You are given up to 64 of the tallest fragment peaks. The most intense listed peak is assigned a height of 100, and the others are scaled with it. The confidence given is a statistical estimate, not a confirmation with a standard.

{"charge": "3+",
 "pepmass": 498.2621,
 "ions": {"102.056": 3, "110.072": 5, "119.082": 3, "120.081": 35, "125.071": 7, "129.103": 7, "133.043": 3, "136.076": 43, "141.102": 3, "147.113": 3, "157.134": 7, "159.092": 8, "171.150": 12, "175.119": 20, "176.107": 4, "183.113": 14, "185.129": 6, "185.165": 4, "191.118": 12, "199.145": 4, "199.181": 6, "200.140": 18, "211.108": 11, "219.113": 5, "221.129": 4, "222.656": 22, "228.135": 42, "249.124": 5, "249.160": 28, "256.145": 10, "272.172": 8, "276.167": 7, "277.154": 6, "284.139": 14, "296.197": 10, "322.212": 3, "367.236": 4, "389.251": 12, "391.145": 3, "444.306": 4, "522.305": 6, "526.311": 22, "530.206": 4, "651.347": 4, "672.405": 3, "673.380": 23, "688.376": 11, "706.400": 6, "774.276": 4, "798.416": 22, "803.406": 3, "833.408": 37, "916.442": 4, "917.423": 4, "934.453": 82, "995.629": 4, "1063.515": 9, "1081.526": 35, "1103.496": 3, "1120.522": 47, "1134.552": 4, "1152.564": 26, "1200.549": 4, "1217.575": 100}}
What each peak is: 934.453 y7, 228.135 b2, 833.408 y6, 120.081 F immonium, 1081.526 y8, 1152.564 y9, 673.380 y5, 526.311 y4, 175.119 y1, 200.140 a2, 191.118 AF-CO internal, 389.251 y3, 211.108 b2-NH3, 1063.515 y8-H2O, 276.167 y2, 157.134 IA-CO internal, 185.129 IA internal, 219.113 AF internal, 249.124 FT internal, 110.072 H immonium, 917.423 y7-NH3, 221.129 FT-CO internal, 916.442 y7-H2O, 1134.552 y9-H2O, 133.043 C(cam) immonium
Potential peptides:
- LNIAFTC[+57.0215]FHLTR [99%]
Modified residues: carbamidomethylation on C7 | Formula: C68H105N19O17S | Calculated monoisotopic mass: 1491.7657 Da | Explained intensity: 49% | Backbone bonds with an ion: 10 of 11 | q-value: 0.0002 | Protein match: Coatomer subunit beta' (36E18.25, Q586P1) | Measured neutral mass: 1491.764 Da | Order not shown by the fragments: L1-N2

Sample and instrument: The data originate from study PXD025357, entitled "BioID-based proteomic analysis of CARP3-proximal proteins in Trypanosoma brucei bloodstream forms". Source organism: Trypanosoma brucei. Conditions of this sample: material: cells; time: bloodstream form. Digestion protease: trypsin. Data acquired on Q Exactive. Fragment m/z values are singly charged equivalents where a charge could be assigned, and as recorded otherwise.